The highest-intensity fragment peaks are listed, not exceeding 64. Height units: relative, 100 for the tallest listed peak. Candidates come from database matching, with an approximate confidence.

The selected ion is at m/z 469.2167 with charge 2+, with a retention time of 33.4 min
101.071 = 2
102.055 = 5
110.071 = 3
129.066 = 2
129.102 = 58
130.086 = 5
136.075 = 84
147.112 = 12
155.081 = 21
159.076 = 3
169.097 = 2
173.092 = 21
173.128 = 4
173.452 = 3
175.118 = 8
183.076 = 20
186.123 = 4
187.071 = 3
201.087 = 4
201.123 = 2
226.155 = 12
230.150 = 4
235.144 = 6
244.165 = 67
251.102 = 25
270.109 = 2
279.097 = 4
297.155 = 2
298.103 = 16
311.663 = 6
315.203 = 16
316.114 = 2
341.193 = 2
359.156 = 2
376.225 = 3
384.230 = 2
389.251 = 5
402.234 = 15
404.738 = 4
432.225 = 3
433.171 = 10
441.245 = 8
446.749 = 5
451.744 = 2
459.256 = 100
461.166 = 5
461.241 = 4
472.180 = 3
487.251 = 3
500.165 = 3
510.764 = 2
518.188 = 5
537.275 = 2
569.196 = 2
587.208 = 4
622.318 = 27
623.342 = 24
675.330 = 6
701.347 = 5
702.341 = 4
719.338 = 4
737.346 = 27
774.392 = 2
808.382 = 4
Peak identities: 147.112 -> y1 +K | 244.165 -> y2 +P | 315.203 -> y3 +A | 402.234 -> y4 +S | 459.256 -> y5 +G | 622.318 -> y6 +Y | 311.663 -> y6 2+ | 737.346 -> y7 +D | 808.382 -> y8 +A | 201.087 -> b2 +EA | 316.114 -> b3 +D | 129.102 -> y1-H2O | 130.086 -> y1-NH3 | 226.155 -> y2-H2O | 441.245 -> y5-H2O | 719.338 -> y7-H2O | 183.076 -> b2-H2O | 298.103 -> b3-H2O | 461.166 -> b4-H2O | 518.188 -> b5-H2O | 102.055 -> a1 | 173.092 -> a2 | 159.076 -> internal SA | 169.097 -> internal AP | 187.071 -> internal AD | 251.102 -> internal DY-CO | 279.097 -> internal DY | 136.075 -> immonium Y
Assignment: EADYGSAPK (0.99)
Calculated mass: 936.4189 Da; Explained intensity: 78%; Bond coverage: 8 of 8; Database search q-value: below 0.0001; Observed mass: 936.419 Da; Order taken from the database: none

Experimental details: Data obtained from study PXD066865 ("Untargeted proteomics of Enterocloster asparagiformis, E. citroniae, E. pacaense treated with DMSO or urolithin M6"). Recorded for this sample: material: cell lysate; treatment: vehicle (DMSO); time: 4 h. Protease used: trypsin. Acquisition instrument: Orbitrap Fusion.